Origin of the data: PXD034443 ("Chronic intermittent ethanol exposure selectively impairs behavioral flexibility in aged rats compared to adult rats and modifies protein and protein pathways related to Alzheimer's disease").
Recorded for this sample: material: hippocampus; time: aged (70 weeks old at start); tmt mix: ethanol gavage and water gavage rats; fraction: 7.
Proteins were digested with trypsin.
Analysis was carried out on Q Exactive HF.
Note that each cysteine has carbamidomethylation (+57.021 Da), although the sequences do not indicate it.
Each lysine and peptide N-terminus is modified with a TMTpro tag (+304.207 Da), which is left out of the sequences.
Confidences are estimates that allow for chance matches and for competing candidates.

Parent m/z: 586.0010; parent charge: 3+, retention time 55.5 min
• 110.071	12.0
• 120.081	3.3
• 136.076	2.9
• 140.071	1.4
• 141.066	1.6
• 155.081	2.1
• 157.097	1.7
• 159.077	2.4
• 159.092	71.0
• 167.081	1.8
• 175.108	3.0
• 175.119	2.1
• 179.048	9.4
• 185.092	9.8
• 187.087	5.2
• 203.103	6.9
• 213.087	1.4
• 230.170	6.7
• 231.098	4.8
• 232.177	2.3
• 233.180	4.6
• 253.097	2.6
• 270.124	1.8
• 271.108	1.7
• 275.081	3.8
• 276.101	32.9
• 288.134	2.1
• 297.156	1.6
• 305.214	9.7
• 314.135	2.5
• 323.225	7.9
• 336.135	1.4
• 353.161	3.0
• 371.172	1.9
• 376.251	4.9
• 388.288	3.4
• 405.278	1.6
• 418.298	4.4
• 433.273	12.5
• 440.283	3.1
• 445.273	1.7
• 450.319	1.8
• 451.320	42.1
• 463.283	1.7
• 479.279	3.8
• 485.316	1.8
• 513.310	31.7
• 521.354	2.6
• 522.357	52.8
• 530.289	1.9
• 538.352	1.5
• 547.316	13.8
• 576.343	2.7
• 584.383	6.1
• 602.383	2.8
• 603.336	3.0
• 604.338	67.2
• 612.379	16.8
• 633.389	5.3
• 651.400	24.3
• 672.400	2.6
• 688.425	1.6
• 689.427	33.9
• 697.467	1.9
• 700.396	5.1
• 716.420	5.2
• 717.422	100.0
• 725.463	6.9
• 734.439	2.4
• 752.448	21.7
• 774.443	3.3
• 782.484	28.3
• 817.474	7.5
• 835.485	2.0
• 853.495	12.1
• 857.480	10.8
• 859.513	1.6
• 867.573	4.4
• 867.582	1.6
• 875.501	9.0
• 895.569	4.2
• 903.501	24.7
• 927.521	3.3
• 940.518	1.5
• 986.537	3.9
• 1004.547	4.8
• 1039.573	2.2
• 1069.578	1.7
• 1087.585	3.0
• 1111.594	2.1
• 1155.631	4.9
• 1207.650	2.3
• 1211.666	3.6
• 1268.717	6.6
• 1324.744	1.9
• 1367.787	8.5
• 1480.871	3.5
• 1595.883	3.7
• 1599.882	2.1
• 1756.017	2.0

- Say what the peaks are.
  451.320: y1, 522.357: y2, 651.400: y3, 752.448: y4, 853.495: y5, 1039.573: y6, 433.273: b1, 547.316: b2, 604.338: b3, 717.422: b4, 903.501: b5, 1004.547: b6, 633.389: y3-18, 734.439: y4-18, 835.485: y5-18, 530.289: b2-17, 700.396: b4-17, 986.537: b6-18, 1087.585: b7-18, 405.278: a1, 576.343: a3, 689.427: a4, 875.501: a5, 175.108: internal TT-28, 185.092: internal TT-18, 203.103: internal TT, 213.087: internal TE-18, 231.098: internal TE, 270.124: internal WT-18, 288.134: internal WT, 159.092: Imm-W, 305.214: tag ion

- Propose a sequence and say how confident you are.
  QNGLWTTEAK (confident, 99%)

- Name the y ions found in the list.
  y1, y2, y3, y4, y5 and y6.

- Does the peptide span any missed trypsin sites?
  Missed sites: 0.

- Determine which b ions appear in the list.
  b1, b2, b3, b4, b5 and b6.